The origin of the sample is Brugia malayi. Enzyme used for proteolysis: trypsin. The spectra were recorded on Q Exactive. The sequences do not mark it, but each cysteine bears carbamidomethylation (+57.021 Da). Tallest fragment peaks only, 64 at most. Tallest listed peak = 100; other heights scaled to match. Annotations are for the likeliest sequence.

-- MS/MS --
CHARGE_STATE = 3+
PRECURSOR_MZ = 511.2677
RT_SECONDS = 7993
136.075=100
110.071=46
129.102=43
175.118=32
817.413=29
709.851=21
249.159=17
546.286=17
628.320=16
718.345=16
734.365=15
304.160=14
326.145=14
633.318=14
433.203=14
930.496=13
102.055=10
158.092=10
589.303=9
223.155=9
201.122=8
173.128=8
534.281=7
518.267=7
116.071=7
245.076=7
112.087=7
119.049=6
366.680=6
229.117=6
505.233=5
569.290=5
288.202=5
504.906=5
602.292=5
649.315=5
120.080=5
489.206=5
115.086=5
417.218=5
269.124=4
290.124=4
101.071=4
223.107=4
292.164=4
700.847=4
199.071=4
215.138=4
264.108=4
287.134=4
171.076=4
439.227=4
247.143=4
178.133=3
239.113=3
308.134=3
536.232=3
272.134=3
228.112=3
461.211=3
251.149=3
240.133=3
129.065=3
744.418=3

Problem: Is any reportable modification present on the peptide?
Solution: Negative.

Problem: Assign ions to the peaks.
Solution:
m/z 175.118: y(1)
m/z 417.218: y(3)
m/z 518.267: y(4)
m/z 589.303: y(5)
m/z 718.345: y(6)
m/z 817.413: y(7)
m/z 930.496: y(8)
m/z 534.281: y(9)(2+)
m/z 628.320: y(11)(2+)
m/z 709.851: y(12)(2+)
m/z 602.292: b(5)
m/z 158.092: y(1)-NH3
m/z 272.134: y(2)-NH3
m/z 700.847: y(12)-H2O(2+)
m/z 249.159: a(2)
m/z 201.122: int. VE-CO
m/z 223.155: int. HI-CO
m/z 229.117: int. VE
m/z 239.113: int. TH
m/z 251.149: int. HI
m/z 308.134: int. STH-H2O
m/z 326.145: int. STH
m/z 439.227: int. STHI
m/z 489.206: int. YSTH
m/z 101.071: Imm-Q
m/z 102.055: Imm-E
m/z 110.071: Imm-H
m/z 112.087: Imm-R-NH3
m/z 136.075: Imm-Y

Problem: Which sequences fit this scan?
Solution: IYSTHIVEATQNR, probability 99%
Likely co-fragmented peptide: YKEDLM(+15.99)TSLEER, charge 3, m/z 510.58; its peaks: b(2) 292.164, y(2) 304.160, y(3) 433.203, b(4) 536.232, y(4) 546.286, y(5) 633.318, b(5) 649.315, y(6) 734.365